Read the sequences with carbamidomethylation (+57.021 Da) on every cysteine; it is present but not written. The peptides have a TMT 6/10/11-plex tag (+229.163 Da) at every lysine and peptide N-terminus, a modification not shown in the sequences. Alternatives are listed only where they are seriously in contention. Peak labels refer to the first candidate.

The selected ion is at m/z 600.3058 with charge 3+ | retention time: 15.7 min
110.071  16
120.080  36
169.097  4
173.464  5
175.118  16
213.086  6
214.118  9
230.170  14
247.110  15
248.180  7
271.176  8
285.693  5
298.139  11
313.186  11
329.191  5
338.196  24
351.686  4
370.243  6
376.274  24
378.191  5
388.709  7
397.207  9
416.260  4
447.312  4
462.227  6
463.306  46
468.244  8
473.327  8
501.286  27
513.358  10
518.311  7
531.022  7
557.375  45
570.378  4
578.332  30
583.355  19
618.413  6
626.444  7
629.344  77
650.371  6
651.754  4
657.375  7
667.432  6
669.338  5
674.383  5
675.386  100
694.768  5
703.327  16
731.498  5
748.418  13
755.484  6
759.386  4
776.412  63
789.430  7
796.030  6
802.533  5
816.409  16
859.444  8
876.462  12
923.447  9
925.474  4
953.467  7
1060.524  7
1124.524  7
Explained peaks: 376.274 -> y1; 463.306 -> y2; 578.332 -> y3; 675.386 -> y4; 338.196 -> y4^2+; 789.430 -> y5; 876.462 -> y6; 501.286 -> b3; 629.344 -> b4; 776.412 -> b5; 923.447 -> b6; 1124.524 -> b8; 657.375 -> y4-H2O; 329.191 -> y4-H2O^2+; 759.386 -> b5-NH3; 859.444 -> b6-CH4SO; 1060.524 -> b8-CH4SO; 748.418 -> a5; 213.086 -> internal-PD; 120.080 -> F immonium; 230.170 -> whole tag
Interpretation: VGDQFM[+15.9949]SNPDSK
Assignment confidence: 0.99
PTMs: oxidation on M6
Intensity explained: 59%
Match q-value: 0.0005
Source protein: Pyrroloquinoline quinone-dependent pyranose dehydrogenase beta-propeller domain-containing protein (CTHT_0041120, G0SA61)
Location: 339-350
Protein's organism: Chaetomium thermophilum
Stretches of unproven order: V1-D3

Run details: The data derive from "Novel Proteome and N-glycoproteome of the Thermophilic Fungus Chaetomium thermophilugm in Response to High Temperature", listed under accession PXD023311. Derived from Thermochaetoides thermophila. Recorded for this sample: strain: CGMCC 3.17990; material: mycelium; medium: CCM medium; time: 3 days growth; temperature: 30, 50 and 55 °C mixed in one TMT set; fraction: 11. For digestion, trypsin was used. The mass spectrometer used was Q Exactive Plus, with HCD as the fragmentation method.